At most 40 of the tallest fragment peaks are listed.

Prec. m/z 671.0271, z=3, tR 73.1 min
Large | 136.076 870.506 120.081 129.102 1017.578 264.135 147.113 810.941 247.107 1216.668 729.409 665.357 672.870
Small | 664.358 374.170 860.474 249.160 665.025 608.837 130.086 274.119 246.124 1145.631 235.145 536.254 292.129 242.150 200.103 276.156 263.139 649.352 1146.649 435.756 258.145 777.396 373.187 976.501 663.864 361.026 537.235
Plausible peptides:
- QYVYLQAQFPDRLLEK (confidence 0.99)
Elemental formula: C94H143N23O26 | Mass error: +1.0 ppm | Explained intensity: 88% | Source protein: Complement component c3-2 (C3, F8R8R1) | Location: 105-120 | Species: Dicentrarchus labrax | Order taken from the database: Q1-Y2, P10-L14
Assigned peaks: [(147.113, "y1"), (276.156, "y2"), (870.506, "y7"), (435.756, "y7²⁺"), (1017.578, "y8"), (1145.631, "y9"), (1216.668, "y10"), (608.837, "y10²⁺"), (672.870, "y11²⁺"), (729.409, "y12²⁺"), (810.941, "y13²⁺"), (860.474, "y14²⁺"), (292.129, "b2"), (129.102, "y1-H2O"), (130.086, "y1-NH3"), (258.145, "y2-H2O"), (663.864, "y11-H2O²⁺"), (664.358, "y11-NH3²⁺"), (274.119, "b2-H2O"), (373.187, "b3-H2O"), (374.170, "b3-NH3"), (536.254, "b4-H2O"), (537.235, "b4-NH3"), (777.396, "b6-H2O"), (264.135, "a2"), (665.025, "parent-H2O³⁺"), (665.357, "parent-NH3³⁺"), (200.103, "int QA"), (235.145, "int YV-CO"), (242.150, "int LQ"), (263.139, "int YV"), (120.081, "F immonium"), (136.076, "Y immonium")]

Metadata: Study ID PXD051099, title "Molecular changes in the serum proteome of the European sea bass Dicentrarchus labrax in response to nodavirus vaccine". The sample material stems from Dicentrarchus labrax. Experimental condition: material: blood serum. Digestion: trypsin. The data come from Orbitrap Exploris 480.